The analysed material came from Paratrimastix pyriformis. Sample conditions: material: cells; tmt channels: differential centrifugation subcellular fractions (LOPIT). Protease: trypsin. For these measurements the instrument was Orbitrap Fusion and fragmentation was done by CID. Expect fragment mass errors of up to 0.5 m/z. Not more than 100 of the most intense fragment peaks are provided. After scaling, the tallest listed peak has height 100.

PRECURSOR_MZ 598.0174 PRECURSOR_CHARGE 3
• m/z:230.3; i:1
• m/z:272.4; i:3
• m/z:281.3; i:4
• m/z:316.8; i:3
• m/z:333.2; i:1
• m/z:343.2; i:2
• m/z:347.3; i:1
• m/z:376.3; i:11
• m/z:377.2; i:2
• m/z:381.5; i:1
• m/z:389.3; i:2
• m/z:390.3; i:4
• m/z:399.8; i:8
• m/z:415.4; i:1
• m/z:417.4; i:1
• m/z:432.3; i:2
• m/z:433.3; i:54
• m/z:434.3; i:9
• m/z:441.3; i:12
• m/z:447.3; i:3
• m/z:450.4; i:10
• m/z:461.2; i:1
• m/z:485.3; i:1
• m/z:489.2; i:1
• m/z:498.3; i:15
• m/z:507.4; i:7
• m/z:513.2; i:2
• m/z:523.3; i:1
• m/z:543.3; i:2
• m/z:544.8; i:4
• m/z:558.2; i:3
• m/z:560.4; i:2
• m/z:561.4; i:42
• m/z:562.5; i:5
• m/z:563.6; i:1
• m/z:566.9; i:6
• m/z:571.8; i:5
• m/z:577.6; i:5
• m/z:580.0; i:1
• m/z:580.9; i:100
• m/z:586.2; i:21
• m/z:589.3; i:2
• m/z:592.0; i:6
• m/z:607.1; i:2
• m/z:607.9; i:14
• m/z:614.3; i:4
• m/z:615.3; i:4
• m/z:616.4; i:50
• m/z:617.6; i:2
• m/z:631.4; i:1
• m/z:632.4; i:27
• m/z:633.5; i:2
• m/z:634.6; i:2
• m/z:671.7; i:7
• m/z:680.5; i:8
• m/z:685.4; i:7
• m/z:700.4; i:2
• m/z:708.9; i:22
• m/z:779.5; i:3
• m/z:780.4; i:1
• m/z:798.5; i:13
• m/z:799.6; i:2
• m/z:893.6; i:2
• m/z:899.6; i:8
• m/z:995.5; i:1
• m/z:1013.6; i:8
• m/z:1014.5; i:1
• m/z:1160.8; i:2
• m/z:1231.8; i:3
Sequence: [TMT6plex]-LAAEALTNFAQGK[TMT6plex] (prob. 99%)
Monoisotopic mass: 1791.0296 Da | Error: +0.4 ppm | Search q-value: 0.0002 | Order taken from the database: L1-A5
Interpreted peaks: 281.3 -> y3 2+, 316.8 -> y4 2+, 376.3 -> y1, 377.2 -> y1 iso1, 390.3 -> y5 2+, 399.8 -> b6 2+, 433.3 -> y2, 434.3 -> y2 iso1, 441.3 -> b7-H2O 2+, 447.3 -> y6 2+, 450.4 -> b7 2+, 507.4 -> b8 2+, 561.4 -> y3, 562.5 -> y3 iso1, 571.8 -> b9-H2O 2+, 580.9 -> b9 2+, 615.3 -> y4-NH3, 616.4 -> b10 2+, 632.4 -> y4, 633.5 -> y4 iso1, 680.5 -> b11 2+, 685.4 -> b5, 708.9 -> b12 2+, 779.5 -> y5, 780.4 -> y5 iso1, 798.5 -> b6, 799.6 -> b6 iso1, 893.6 -> y6, 899.6 -> b7, 1013.6 -> b8, 1014.5 -> b8 iso1, 1231.8 -> b10